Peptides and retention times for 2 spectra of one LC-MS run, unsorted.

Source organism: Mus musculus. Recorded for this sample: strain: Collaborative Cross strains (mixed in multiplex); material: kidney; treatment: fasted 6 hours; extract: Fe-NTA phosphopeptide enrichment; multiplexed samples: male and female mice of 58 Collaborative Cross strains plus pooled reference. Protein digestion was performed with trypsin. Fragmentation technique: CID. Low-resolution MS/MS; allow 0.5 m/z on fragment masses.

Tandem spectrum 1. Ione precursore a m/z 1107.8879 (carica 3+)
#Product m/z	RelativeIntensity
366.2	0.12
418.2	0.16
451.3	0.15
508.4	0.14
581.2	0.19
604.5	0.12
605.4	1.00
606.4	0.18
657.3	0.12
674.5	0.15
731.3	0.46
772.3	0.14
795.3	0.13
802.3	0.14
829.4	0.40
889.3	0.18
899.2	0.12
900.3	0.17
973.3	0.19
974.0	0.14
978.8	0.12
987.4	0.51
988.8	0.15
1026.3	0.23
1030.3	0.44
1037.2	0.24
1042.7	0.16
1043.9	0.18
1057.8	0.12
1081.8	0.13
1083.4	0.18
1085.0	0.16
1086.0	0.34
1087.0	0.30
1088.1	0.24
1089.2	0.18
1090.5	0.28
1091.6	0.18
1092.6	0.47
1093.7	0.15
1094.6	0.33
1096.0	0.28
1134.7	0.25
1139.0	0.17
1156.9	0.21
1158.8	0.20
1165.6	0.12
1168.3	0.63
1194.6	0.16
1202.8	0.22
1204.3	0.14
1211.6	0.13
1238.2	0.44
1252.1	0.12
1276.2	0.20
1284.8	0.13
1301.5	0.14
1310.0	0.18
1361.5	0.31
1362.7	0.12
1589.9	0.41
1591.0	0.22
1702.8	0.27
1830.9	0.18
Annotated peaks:
  366.2 y5-H3PO4^2
  418.2 b1
  451.3 y1
  508.4 y2
  581.2 b2
  605.4 y3
  606.4 y3 iso1
  674.5 y4-H3PO4
  731.3 y5-H3PO4
  772.3 y4
  829.4 y5
  889.3 y7-H3PO4
  900.3 y6
  973.3 b14^2
  987.4 y7
  1026.3 b6
  1030.3 b15^2
  1094.6 b16^2
  1096.0 y17-H2O^2
  1134.7 y8
  1165.6 y9-H3PO4
  1168.3 b17^2
  1202.8 b18-H2O^2
  1211.6 b18^2
  1238.2 b19-H2O^2
  1310.0 b21-H3PO4^2
  1361.5 b9
  1362.7 b9 iso1
  1589.9 b11
  1591.0 b11 iso1
  1702.8 b12
  1830.9 b13
Peptide matches: {"[TMTpro]-LYTTDQSTFDILQDLEFSAGS[Phospho]PGK[TMTpro]": "99%"}
Elution time: 140.1 minutes

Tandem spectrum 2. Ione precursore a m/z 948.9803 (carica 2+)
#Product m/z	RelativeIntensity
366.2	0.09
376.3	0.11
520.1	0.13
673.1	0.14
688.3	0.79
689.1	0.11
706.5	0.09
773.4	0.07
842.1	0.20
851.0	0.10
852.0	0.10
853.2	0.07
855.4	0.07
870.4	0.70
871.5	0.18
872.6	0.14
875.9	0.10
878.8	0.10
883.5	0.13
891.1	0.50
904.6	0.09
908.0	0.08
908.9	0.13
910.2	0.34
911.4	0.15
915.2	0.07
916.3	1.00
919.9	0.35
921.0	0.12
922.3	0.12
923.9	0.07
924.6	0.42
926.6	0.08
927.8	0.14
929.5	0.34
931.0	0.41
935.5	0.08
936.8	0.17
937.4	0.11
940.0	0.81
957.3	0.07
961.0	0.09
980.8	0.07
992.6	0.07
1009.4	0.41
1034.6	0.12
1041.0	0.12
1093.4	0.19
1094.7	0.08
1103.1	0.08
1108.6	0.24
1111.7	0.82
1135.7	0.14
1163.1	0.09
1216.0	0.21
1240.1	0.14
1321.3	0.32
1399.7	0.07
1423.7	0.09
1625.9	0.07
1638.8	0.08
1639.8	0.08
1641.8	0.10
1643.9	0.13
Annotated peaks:
  376.3 b1
  520.1 b3
  688.3 b5-H3PO4
  689.1 b5-H3PO4 iso1
  773.4 y6
  855.4 a6
  870.4 y7
  871.5 y7 iso1
  883.5 b6
  922.3 b7-H2O
  929.5 b8-H3PO4
  940.0 precursor-H2O^2
  957.3 y8
  1009.4 b8-H2O
  1111.7 y10
  1399.7 b12-H3PO4
  1423.7 y14-H3PO4
  1625.9 b13
Peptide matches: {"[TMTpro]-AGSVS[Phospho]PGSPPYLQPR": "98%"}
Elution time: 45.6 minutes